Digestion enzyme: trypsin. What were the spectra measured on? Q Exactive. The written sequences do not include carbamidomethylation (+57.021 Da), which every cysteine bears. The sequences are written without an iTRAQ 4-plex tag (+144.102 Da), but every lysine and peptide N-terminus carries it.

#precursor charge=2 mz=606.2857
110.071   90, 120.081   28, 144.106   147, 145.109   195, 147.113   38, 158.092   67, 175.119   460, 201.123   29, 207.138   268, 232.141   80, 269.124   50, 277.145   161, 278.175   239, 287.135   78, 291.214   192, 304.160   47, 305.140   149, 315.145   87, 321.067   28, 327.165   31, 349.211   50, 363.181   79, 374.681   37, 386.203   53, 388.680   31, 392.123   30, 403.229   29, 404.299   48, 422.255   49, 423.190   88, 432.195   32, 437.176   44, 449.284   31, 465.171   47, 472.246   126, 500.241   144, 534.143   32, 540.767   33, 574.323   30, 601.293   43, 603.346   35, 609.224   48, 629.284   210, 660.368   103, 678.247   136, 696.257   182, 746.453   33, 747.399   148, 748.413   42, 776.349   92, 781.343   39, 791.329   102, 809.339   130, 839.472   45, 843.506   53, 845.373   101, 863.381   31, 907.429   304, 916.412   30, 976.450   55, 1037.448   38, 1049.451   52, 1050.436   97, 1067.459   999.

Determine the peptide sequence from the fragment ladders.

Converting the precursor at m/z 606.2857 (2+) to neutral mass gives 1210.557 Da.

With water plus a proton (19.018) as the starting point, the y ladder from the C-terminus reads:
y1 175.119: +156.101 = R
y2 304.160: +129.041 = E
y3 403.229: +99.069 = V
y5 603.346: +200.117 = a gap that could be L/I + S, or T + V
y6 660.368: +57.022 = G
y7 747.399: +87.031 = S
y8 907.429: +160.030 = C(+57.02)
Last y -> MH+ (whole peptide): 304.14 = C(+57.02) with the terminal +144.10

b series, N-terminal end first, starting from the mass of a proton (1.007):
b1 305.140: +304.133 = C(+57.02) with the terminal +144.10
b2 465.171: +160.031 = C(+57.02)
b4 609.224: +144.053 = a gap that could be G + S
b5 696.257: +87.033 = S
b6 809.339: +113.082 = L/I
b8 1037.448: +228.109 = a gap that could be D + L/I, or E + V, or M + P
Mass difference, last b ion to MH+ minus H2O: 156.11 = R

This spectrum was matched to CCSGSLVER, which has a computed mass of 1210.556 Da. The mass differences alone cannot distinguish L from I.

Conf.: 99%
Annotated peaks: whole tag 145.109; y1-NH3 158.092; y1 175.119; a1 277.145; y2-NH3 287.135; y2 304.160; b1 305.140; y3-NH3 386.203; int(CSGS) 392.123; y3 403.229; a2 437.176; b2 465.171; y5 603.346; b4 609.224; y6 660.368; b5-H2O 678.247; b5 696.257; y7 747.399; a6 781.343; b6-H2O 791.329; b6 809.339; y8 907.429; b8 1037.448